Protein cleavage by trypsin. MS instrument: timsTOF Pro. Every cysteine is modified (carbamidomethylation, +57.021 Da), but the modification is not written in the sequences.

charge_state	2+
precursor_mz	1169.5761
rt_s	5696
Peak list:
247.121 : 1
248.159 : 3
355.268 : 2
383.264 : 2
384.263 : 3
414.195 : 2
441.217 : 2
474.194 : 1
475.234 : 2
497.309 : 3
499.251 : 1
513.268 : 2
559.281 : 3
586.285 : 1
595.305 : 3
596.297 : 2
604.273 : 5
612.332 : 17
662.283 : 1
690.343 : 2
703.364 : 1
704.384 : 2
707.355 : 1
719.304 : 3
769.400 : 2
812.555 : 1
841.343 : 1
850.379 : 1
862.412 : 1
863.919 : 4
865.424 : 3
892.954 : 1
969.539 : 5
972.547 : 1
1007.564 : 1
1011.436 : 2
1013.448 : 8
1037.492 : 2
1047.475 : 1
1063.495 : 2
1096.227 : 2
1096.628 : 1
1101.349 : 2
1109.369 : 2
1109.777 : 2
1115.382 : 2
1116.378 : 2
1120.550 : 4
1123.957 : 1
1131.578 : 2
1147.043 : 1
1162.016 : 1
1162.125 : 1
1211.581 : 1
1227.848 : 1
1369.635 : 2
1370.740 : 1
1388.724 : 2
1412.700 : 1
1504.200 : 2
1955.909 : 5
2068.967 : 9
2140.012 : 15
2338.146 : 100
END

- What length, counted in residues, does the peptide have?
  Its length is 19 residues.

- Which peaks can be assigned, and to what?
  355.268 (a4), 383.264 (b4), 414.195 (AIND internal), 441.217 (y3), 497.309 (b5), 595.305 (b6-NH3), 604.273 (y4), 612.332 (b6), 850.379 (y6), 863.919 (y13^2), 969.539 (b9), 1013.448 (y7), 1369.635 (y10), 1955.909 (y15), 2068.967 (y16), 2140.012 (y17), 2338.146 (precursor)

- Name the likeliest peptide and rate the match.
  VVAINDPFIDLQYM[Oxidation]VYM[Oxidation]FK (firm)

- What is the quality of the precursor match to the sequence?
  From the calculated m/z, 1169.5785, an error of -2.1 ppm follows.

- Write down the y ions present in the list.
  y3, y4, y6, y7, y10, y13, y15, y16 and y17.

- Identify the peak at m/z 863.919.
  Identity of m/z 863.919: y13^2 - the last 13 residues (PFIDLQYMVYMFK), charge 2+.